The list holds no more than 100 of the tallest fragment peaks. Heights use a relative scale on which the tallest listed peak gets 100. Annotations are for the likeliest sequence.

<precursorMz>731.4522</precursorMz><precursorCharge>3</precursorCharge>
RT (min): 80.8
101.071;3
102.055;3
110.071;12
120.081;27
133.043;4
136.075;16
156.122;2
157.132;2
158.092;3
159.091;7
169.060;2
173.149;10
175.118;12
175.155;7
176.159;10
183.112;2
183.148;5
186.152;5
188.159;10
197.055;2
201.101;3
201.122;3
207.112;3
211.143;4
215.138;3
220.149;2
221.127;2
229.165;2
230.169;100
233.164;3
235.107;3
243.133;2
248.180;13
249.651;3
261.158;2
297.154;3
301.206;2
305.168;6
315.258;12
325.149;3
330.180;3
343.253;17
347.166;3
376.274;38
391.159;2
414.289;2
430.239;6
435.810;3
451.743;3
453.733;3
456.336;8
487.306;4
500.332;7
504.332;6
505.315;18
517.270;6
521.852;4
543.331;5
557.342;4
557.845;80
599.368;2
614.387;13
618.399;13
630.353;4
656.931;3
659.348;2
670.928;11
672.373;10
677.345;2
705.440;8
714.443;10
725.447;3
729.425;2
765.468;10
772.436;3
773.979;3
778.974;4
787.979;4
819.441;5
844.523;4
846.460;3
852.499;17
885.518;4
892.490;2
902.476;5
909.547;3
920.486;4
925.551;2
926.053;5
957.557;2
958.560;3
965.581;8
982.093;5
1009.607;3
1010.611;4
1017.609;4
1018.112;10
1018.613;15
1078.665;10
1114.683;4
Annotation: E immonium at 102.055; F immonium at 120.081; LS-18 internal at 183.112; LS internal at 201.122; SF-28 internal at 207.112; LE-28 internal at 215.138; cleaved tag at 230.169; FL-28 internal at 233.164; SF internal at 235.107; LE internal at 243.133; FL internal at 261.158; a1 at 315.258; b1 at 343.253; y1 at 376.274; b2 at 456.336; y2-18 at 487.306; b4(2+) at 500.332; y2 at 505.315; b5(2+) at 557.845; b6(2+) at 614.387; y3 at 618.399; b7(2+) at 670.928; b8-18(2+) at 705.440; b8(2+) at 714.443; parent-18(3+) at 725.447; y4 at 765.468; LK(tmt)E(cam)D internal at 772.436; b9-18(2+) at 778.974; b9(2+) at 787.979; b10(2+) at 844.523; y5 at 852.499; y11(2+) at 925.551; y11(2+) isotope at 926.053; y6 at 965.581; y7 at 1078.665; b5 at 1114.683
Candidates: {"(tmt)-ILK(tmt)E(cam)DILSFLEK(tmt)": "70%", "(tmt)-ILK(tmt)ED(cam)ILSFLEK(tmt)": "5%", "anything else": "25%"}
The doubt is over which residue is modified.
Precursor neutral mass: 2191.335 Da

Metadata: Organism: Mus musculus. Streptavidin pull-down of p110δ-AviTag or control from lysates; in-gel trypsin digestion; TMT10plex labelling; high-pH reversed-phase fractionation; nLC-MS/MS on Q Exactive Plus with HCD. Recorded for this sample: material: CD4+ T cell blasts; extract: streptavidin affinity purification; mixed: p110δ-AviTag vs control pull-down, unstimulated vs TCR-stimulated. The peptides result from digestion with trypsin. Instrument: Q Exactive Plus (fragmentation by HCD).